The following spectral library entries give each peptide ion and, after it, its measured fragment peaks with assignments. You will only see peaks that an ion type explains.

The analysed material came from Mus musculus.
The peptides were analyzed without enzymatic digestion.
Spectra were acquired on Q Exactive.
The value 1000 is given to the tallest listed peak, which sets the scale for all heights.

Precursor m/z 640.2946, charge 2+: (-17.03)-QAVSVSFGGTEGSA
{"mz": 101.070, "i": 184} <immonium Q>
{"mz": 120.081, "i": 1000} <immonium F>
{"mz": 155.081, "i": 48} <a(2)>
{"mz": 159.076, "i": 90} <y(2)-H2O>
{"mz": 177.087, "i": 161} <y(2)>
{"mz": 183.077, "i": 39} <b(2)>
{"mz": 216.098, "i": 101} <y(3)-H2O>
{"mz": 234.108, "i": 112} <y(3)>
{"mz": 254.150, "i": 223} <a(3)>
{"mz": 282.144, "i": 363} <b(3)>
{"mz": 341.183, "i": 54} <a(4)>
{"mz": 345.144, "i": 118} <y(4)-H2O>
{"mz": 351.165, "i": 840} <b(4)-H2O>
{"mz": 369.176, "i": 309} <b(4)>
{"mz": 450.235, "i": 436} <b(5)-H2O>
{"mz": 468.247, "i": 73} <b(5)>
{"mz": 503.204, "i": 34} <y(6)-H2O>
{"mz": 537.263, "i": 199} <b(6)-H2O>
{"mz": 555.278, "i": 59} <b(6)>
{"mz": 560.228, "i": 97} <y(7)-H2O>
{"mz": 578.241, "i": 82} <y(7)>
{"mz": 725.307, "i": 43} <y(8)>
{"mz": 794.324, "i": 126} <y(9)-H2O>
{"mz": 812.341, "i": 100} <y(9)>
Probability: 99%

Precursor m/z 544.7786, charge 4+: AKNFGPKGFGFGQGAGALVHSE
{"mz": 101.070, "i": 191} <immonium Q>
{"mz": 102.056, "i": 70} <immonium E>
{"mz": 110.072, "i": 411} <immonium H>
{"mz": 120.081, "i": 1000} <immonium F>
{"mz": 186.087, "i": 161} <internal-GAG>
{"mz": 200.139, "i": 116} <b(2)>
{"mz": 242.150, "i": 75} <internal-GAL>
{"mz": 262.119, "i": 71} <internal-GFG>
{"mz": 314.183, "i": 40} <b(3)>
{"mz": 350.219, "i": 54} <internal-LVH>
{"mz": 354.141, "i": 95} <y(3)-H2O>
{"mz": 372.150, "i": 473} <y(3)>
{"mz": 461.248, "i": 59} <b(4)>
{"mz": 471.218, "i": 190} <y(4)>
{"mz": 518.266, "i": 39} <b(5)>
{"mz": 584.303, "i": 302} <y(5)>
{"mz": 637.338, "i": 37} <y(6)-H2O>
{"mz": 655.342, "i": 126} <y(6)>
{"mz": 694.349, "i": 109} <y(7)-H2O>
{"mz": 712.361, "i": 563} <y(7)>
{"mz": 752.387, "i": 44} <b(16)-H2O++>
{"mz": 783.390, "i": 91} <y(8)>
{"mz": 788.390, "i": 78} <b(17)-NH3++>
{"mz": 822.422, "i": 39} <y(9)-H2O>
{"mz": 840.411, "i": 182} <y(9)>
{"mz": 1004.532, "i": 506} <b(10)>
{"mz": 1151.593, "i": 438} <b(11)>
{"mz": 1180.618, "i": 44} <a(12)>
{"mz": 1208.618, "i": 386} <b(12)>
{"mz": 1376.667, "i": 143} <y(14)>
{"mz": 1393.680, "i": 610} <b(14)>
Probability: 98%

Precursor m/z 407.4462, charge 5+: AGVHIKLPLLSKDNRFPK
{"mz": 101.070, "i": 37} <a(2)>
{"mz": 110.071, "i": 145} <immonium H>
{"mz": 120.080, "i": 214} <immonium F>
{"mz": 129.065, "i": 36} <b(2)>
{"mz": 129.102, "i": 520} <y(1)-H2O>
{"mz": 130.085, "i": 50} <y(1)-NH3>
{"mz": 147.112, "i": 83} <y(1)>
{"mz": 173.127, "i": 31} <internal-LS-CO>
{"mz": 183.148, "i": 110} <internal-LP-CO>
{"mz": 201.122, "i": 31} <internal-LS>
{"mz": 211.143, "i": 91} <internal-LP>
{"mz": 223.154, "i": 40} <internal-HI-CO>
{"mz": 226.154, "i": 21} <y(2)-H2O>
{"mz": 237.133, "i": 22} <internal-VH>
{"mz": 242.184, "i": 27} <internal-IK>
{"mz": 244.164, "i": 59} <y(2)>
{"mz": 251.148, "i": 58} <internal-HI>
{"mz": 294.154, "i": 135} <internal-GVH>
{"mz": 324.224, "i": 24} <internal-LPL>
{"mz": 360.229, "i": 21} <b(7)++>
{"mz": 365.190, "i": 19} <b(4)>
{"mz": 379.245, "i": 41} <internal-HIK>
{"mz": 388.700, "i": 25} <y(6)++>
{"mz": 418.214, "i": 34} <internal-NRF>
{"mz": 600.349, "i": 21} <y(10)-H2O++>
{"mz": 644.350, "i": 25} <y(5)-NH3>
{"mz": 648.868, "i": 21} <y(11)-H2O++>
{"mz": 654.375, "i": 26} <internal-PLLSKD>
{"mz": 661.374, "i": 392} <y(5)>
{"mz": 701.438, "i": 22} <b(7)-H2O>
{"mz": 776.400, "i": 96} <y(6)>
{"mz": 816.508, "i": 64} <b(8)>
{"mz": 991.523, "i": 462} <y(8)>
{"mz": 1086.599, "i": 94} <y(9)-H2O>
{"mz": 1217.694, "i": 251} <y(10)>
{"mz": 1314.745, "i": 1000} <y(11)>
{"mz": 1372.828, "i": 71} <b(13)>
{"mz": 1427.831, "i": 102} <y(12)>
{"mz": 1669.007, "i": 72} <y(14)>
{"mz": 1806.074, "i": 539} <y(15)>
{"mz": 1905.137, "i": 191} <y(16)>
{"mz": 1962.152, "i": 877} <y(17)>
{"mz": 2033.187, "i": 137} <precursor>
Probability: 99%

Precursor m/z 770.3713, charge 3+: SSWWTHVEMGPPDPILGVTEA
{"mz": 102.056, "i": 677} <immonium E>
{"mz": 110.072, "i": 581} <immonium H>
{"mz": 147.077, "i": 114} <a(2)>
{"mz": 159.091, "i": 829} <immonium W>
{"mz": 175.072, "i": 77} <b(2)>
{"mz": 201.087, "i": 1000} <y(2)-H2O>
{"mz": 219.097, "i": 156} <y(2)>
{"mz": 302.136, "i": 69} <y(3)-H2O>
{"mz": 310.141, "i": 280} <internal-PPD>
{"mz": 320.147, "i": 341} <y(3)>
{"mz": 324.228, "i": 63} <internal-PIL>
{"mz": 367.160, "i": 157} <internal-GPPD>
{"mz": 381.250, "i": 135} <internal-PILG>
{"mz": 520.277, "i": 78} <internal-PPDPI>
{"mz": 755.820, "i": 149} <b(13)++>
{"mz": 785.332, "i": 65} <b(6)>
{"mz": 884.403, "i": 287} <b(7)>
{"mz": 917.447, "i": 69} <b(16)++>
{"mz": 945.944, "i": 152} <b(17)++>
{"mz": 1013.442, "i": 386} <b(8)>
{"mz": 1108.566, "i": 85} <y(11)>
{"mz": 1144.471, "i": 375} <b(9)>
{"mz": 1201.511, "i": 674} <b(10)>
{"mz": 1298.554, "i": 148} <b(11)>
{"mz": 1510.622, "i": 464} <b(13)>
{"mz": 1607.699, "i": 716} <b(14)>
{"mz": 1720.782, "i": 198} <b(15)>
Probability: 99%

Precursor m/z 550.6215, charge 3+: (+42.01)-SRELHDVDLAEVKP
{"mz": 101.108, "i": 20} <immonium K>
{"mz": 102.055, "i": 88} <a(1)>
{"mz": 110.071, "i": 418} <immonium H>
{"mz": 116.071, "i": 323} <y(1)>
{"mz": 157.134, "i": 30} <internal-LA-CO>
{"mz": 185.128, "i": 25} <internal-LA>
{"mz": 201.123, "i": 50} <internal-DL-CO>
{"mz": 226.155, "i": 42} <y(2)-H2O>
{"mz": 228.170, "i": 73} <internal-VK>
{"mz": 229.117, "i": 25} <internal-DL>
{"mz": 244.166, "i": 65} <y(2)>
{"mz": 286.150, "i": 19} <b(2)>
{"mz": 333.171, "i": 46} <b(5)++>
{"mz": 415.194, "i": 21} <b(3)>
{"mz": 440.219, "i": 21} <b(7)++>
{"mz": 525.294, "i": 18} <y(5)-H2O>
{"mz": 528.278, "i": 96} <b(4)>
{"mz": 545.273, "i": 23} <b(9)-H2O++>
{"mz": 637.339, "i": 54} <a(5)>
{"mz": 645.312, "i": 20} <b(11)-H2O++>
{"mz": 665.334, "i": 46} <b(5)>
{"mz": 703.852, "i": 18} <b(12)++>
{"mz": 780.359, "i": 356} <b(6)>
{"mz": 879.417, "i": 28} <b(7)>
{"mz": 994.449, "i": 1000} <b(8)>
{"mz": 1107.540, "i": 431} <b(9)>
{"mz": 1178.578, "i": 599} <b(10)>
{"mz": 1307.608, "i": 812} <b(11)>
Probability: 99%